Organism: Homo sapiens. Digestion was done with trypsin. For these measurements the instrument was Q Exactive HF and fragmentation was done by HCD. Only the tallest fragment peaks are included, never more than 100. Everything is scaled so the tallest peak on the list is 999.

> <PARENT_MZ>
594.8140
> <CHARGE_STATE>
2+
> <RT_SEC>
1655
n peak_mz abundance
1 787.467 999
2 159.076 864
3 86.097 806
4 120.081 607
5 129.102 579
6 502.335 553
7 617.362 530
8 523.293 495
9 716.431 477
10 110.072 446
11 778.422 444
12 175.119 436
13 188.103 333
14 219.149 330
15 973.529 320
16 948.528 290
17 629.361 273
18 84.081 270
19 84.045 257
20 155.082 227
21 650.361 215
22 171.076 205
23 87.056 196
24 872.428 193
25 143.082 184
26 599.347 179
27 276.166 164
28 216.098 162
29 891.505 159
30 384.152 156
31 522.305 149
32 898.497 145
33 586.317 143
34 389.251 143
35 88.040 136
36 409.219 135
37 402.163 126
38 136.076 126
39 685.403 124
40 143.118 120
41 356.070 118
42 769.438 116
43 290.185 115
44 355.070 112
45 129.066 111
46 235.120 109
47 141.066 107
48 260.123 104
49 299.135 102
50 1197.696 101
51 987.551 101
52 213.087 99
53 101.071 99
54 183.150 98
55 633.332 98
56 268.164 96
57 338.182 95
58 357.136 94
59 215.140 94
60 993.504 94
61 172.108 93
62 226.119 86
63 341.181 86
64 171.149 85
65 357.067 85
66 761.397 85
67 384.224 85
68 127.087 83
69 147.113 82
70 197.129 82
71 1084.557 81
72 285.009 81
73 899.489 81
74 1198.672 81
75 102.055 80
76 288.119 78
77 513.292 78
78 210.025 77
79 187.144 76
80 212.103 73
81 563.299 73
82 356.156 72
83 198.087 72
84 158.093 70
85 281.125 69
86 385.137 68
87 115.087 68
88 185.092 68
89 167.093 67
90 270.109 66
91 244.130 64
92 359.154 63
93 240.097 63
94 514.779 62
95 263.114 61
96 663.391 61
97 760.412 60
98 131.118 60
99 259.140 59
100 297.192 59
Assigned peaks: 787.467: y(7), 86.097: immonium L/I, 502.335: y(4), 617.362: y(5), 716.431: y(6), 175.119: y(1), 188.103: a(2), 973.529: y(8), 87.056: a(1), 599.347: y(5)-H2O, 276.166: y(2), 216.098: b(2), 384.152: b(3)-H2O, 389.251: y(3), 88.040: immonium D, 402.163: b(3), 198.087: b(2)-H2O, 158.093: y(1)-NH3, 385.137: b(3)-NH3, 359.154: internal-TE[Carbamidomethyl]A, 259.140: y(2)-NH3
Interpretation: NTE[Carbamidomethyl]AVDLITR, 90%
Modified residues: carbamidomethylation on E3; Formula: C49H85N15O19; Precursor mass error: -1.0 ppm; Share of listed intensity explained: 34%; Observed mass: 1187.613 Da; Stretches of unproven order: N1-T2